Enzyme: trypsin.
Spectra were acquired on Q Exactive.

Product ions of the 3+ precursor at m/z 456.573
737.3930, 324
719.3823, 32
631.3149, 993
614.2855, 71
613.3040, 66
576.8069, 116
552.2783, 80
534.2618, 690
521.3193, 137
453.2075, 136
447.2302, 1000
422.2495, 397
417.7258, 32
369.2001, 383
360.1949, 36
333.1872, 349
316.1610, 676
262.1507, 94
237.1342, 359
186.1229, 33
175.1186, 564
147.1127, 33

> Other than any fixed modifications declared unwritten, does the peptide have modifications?
The answer is no.

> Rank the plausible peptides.
GKVHVTDPSNASR 0.99

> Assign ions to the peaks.
447.2302,y4
631.3149,y6
534.2618,y5
316.1610,y6++
175.1186,y1
422.2495,b4
369.2001,b7++
237.1342,int. VH
333.1872,y3
737.3930,b7
521.3193,b5
453.2075,int. HVTD
262.1507,y2
614.2855,y6-NH3
613.3040,y6-H2O
360.1949,b7-H2O++
186.1229,b2
417.7258,b8++
719.3823,b7-H2O

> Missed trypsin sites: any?
1, C-terminal to K2.

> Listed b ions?
b2, b4, b5, b7 and b8.